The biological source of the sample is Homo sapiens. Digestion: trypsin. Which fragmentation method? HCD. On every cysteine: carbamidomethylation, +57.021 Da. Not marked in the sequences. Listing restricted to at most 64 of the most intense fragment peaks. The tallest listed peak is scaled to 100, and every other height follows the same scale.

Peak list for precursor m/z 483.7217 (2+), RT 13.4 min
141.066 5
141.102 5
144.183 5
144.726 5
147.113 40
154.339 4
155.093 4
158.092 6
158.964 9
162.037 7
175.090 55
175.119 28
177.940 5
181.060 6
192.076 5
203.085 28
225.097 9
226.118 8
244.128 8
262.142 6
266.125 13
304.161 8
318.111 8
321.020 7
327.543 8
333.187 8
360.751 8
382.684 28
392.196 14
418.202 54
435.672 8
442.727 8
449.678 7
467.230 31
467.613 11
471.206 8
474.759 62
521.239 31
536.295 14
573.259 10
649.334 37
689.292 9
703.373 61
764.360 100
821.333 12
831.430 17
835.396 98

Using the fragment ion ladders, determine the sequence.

The 2+ precursor at m/z 483.7217 corresponds to a neutral mass of 965.429 Da.

y series, C-terminal end first, starting from the mass of water plus a proton (19.018):
y1 147.113: +128.095 = K
y3 392.196: +245.083 = a gap that fits M + N (order open)
y4 521.239: +129.043 = E
y5 649.334: +128.095 = K
y6 764.360: +115.026 = D
y7 835.396: +71.036 = A
Intact peptide (MH+) less the final y ion: 131.04 = M

Here is the b series, read from the N-terminus and starting from a proton (1.007):
b2 203.085: +202.078 = a gap that fits A + M, or D + S, or T + T (order open)
b3 318.111: +115.026 = D
b? 689.292: +371.181 = a gap that this step does not resolve
From the last b ion to the whole peptide (MH+ - H2O): 259.13 = a gap that fits K + M (order open)

The complement of y 392.196 lies 114.04 from b 689.292: N
The complement of y 147.113 lies 131.04 from b 689.292: M

Match = MADKENMK, mass (calc.) = 965.431 Da.

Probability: 99%
Assigned peaks: 147.113 is y(1) | 175.090 is a(2) | 203.085 is b(2) | 244.128 is int. DK | 318.111 is b(3) | 382.684 is y(6)^2 | 392.196 is y(3) | 418.202 is y(7)^2 | 521.239 is y(4) | 649.334 is y(5) | 689.292 is b(6) | 764.360 is y(6) | 835.396 is y(7)